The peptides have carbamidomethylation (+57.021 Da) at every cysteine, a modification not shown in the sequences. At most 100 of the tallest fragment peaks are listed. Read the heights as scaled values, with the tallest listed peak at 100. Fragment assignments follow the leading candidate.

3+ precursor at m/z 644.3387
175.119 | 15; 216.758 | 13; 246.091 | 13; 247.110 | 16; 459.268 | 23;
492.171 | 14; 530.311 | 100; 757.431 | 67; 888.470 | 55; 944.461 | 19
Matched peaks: 175.119 [y1 +R]; 459.268 [y4 +VNA]; 530.311 [y5 +A]; 757.431 [y7 +NL]; 888.470 [y8 +M]; 944.461 [b9]; 246.091 [internal MN]
ID: ADKSQLETAVMNLAVNAR - fairly confident
Chemical formula: C80H139N25O28S
Precursor mass error: +0.0 ppm
Explained intensity: 87%
Measured neutral mass: 1929.994 Da
Residues whose order the peaks leave open: A1-A9, N12-L13, V15-A17

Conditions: organism=Caulobacter vibrioides. Sample details: strain: NA1000 derivative; material: cells; extract: anti-FLAG co-immunoprecipitation after formaldehyde crosslinking. Enzyme used for proteolysis: trypsin. Instrument and fragmentation method: Q Exactive Plus, HCD.